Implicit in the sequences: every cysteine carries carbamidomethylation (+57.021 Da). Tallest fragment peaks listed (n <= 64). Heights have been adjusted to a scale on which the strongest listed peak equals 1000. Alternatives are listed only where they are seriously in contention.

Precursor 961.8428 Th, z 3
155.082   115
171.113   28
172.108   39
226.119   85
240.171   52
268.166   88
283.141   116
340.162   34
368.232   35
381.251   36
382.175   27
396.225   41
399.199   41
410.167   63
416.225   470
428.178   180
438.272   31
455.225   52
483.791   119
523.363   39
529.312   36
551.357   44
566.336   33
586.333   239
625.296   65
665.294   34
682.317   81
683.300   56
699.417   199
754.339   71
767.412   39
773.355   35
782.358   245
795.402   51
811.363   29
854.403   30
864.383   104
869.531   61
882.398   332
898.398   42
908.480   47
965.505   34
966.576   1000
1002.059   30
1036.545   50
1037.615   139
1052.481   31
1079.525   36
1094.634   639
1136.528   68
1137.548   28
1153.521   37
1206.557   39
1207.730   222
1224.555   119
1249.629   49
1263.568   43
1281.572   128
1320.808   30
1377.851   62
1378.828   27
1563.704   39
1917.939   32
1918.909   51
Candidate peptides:
* GPSGEPGTAGAP[+15.9949]GTAGPQGLLGAPGILGLPGSR | moderate
Observed mass: 2882.507 Da
Assignments: 155.082: b2, 171.113: internal-GL, 226.119: internal-PQ, 268.166: internal-PGI, 283.141: internal-GPQ, 340.162: internal-GPQG, 381.251: internal-PGIL, 396.225: internal-PQGL, 399.199: y4-NH3, 410.167: b5-H2O, 416.225: y4, 428.178: b5, 438.272: internal-PGILG, 455.225: internal-PGTAGA, 483.791: y10++, 529.312: y5, 551.357: internal-PGILGL, 586.333: y6, 665.294: b8-H2O, 683.300: b8, 699.417: y7, 754.339: b9, 811.363: b10, 854.403: a11, 864.383: b11-H2O, 869.531: y9, 882.398: b11, 966.576: y10, 1037.615: y11, 1052.481: b13, 1094.634: y12, 1153.521: b14, 1206.557: b15-H2O, 1207.730: y13, 1224.555: b15, 1263.568: b16-H2O, 1281.572: b16, 1320.808: y14, 1563.704: b19, 1917.939: b23

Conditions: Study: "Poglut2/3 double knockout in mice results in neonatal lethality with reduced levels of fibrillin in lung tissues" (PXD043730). Taxonomy: Mus musculus. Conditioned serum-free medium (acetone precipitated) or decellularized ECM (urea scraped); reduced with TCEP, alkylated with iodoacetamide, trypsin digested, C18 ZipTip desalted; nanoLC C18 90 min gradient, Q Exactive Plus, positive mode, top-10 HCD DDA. Protein digestion was performed with trypsin. Acquired with HCD fragmentation.